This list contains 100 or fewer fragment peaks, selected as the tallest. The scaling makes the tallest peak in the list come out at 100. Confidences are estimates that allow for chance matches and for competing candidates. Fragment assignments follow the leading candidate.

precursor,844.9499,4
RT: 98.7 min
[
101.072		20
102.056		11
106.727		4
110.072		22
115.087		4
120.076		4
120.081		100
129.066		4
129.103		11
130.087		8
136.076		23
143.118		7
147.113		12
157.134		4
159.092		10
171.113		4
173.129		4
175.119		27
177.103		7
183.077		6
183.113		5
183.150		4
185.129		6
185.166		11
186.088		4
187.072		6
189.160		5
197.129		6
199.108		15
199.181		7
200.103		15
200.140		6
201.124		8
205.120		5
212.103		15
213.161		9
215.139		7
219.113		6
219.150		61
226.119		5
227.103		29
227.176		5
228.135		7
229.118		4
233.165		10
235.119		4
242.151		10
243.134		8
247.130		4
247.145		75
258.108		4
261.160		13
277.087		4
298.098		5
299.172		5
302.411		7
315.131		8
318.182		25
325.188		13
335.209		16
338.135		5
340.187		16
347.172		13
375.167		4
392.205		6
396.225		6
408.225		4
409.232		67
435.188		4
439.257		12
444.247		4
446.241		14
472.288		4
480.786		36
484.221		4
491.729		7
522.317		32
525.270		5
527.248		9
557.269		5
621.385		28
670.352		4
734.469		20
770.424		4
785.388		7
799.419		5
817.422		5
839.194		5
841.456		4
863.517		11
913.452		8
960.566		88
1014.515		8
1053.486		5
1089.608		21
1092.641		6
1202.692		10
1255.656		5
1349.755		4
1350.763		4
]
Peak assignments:
y1 +R: 175.12
y3 +PH: 409.23
y3++: 205.12
y4 +I: 522.32
y5 +V: 621.39
y6 +L: 734.47
y7 +E: 863.52
y8 +P: 960.57
y8++: 480.79
y9 +E: 1089.61
y10 +L: 1202.69
y11 +F: 1349.76
b2 +VF: 247.15
b3 +A: 318.18
b4 +Q: 446.24
b7 +PNL: 770.42
b8 +A: 841.46
b17++: 1014.52
y3-NH3: 392.21
a2: 219.15
int(LA-CO): 157.13
int(LA): 185.13
int(LV-CO): 185.17
int(GE): 187.07
int(EP-CO): 199.11
int(AQ): 200.10
int(NL-CO): 200.14
int(PN): 212.10
int(LV): 213.16
int(LE-CO): 215.14
int(FA): 219.11
int(QP): 226.12
int(EP): 227.10
int(NL): 228.14
int(LF-CO): 233.17
int(PH): 235.12
int(IQ): 242.15
int(LE): 243.13
int(EQ): 258.11
int(LF): 261.16
int(EM[Oxidation]): 277.09
int(NLA): 299.17
int(GEQ): 315.13
int(PNL): 325.19
int(LEP): 340.19
int(FAQ): 347.17
int(PNLA): 396.23
int(PELV): 439.26
int(PNLAE): 525.27
int(QK[GG]GE): 557.27
immonium Q: 101.07
immonium E: 102.06
immonium H: 110.07
immonium F: 120.08
y11 isotope: 1350.76
Proposed peptide: VFAQPNLAEM[Oxidation]IQK[GG]GEQLFLEPELVIPHR
Certainty: 0.99
Modified residues: oxidation on M10 and a diglycine remnant of ubiquitin on K13 | Formula: C153H242N40O44S | Theoretical neutral mass: 3375.7649 Da | Error: +1.6 ppm | Intensity explained: 77% | Bond coverage: 15 of 27 | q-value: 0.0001 | Species: Homo sapiens | Observed mass: 3375.770 Da | Stretches of unproven order: V1-F2, P5-L7, E9-L17, P26-H27

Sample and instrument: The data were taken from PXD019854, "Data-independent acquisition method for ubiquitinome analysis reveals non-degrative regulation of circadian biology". The sample is from Homo sapiens. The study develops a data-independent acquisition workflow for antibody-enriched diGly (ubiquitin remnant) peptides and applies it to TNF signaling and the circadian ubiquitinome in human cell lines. Protein digestion was performed with trypsin. Which instrument and fragmentation? Q Exactive and HCD.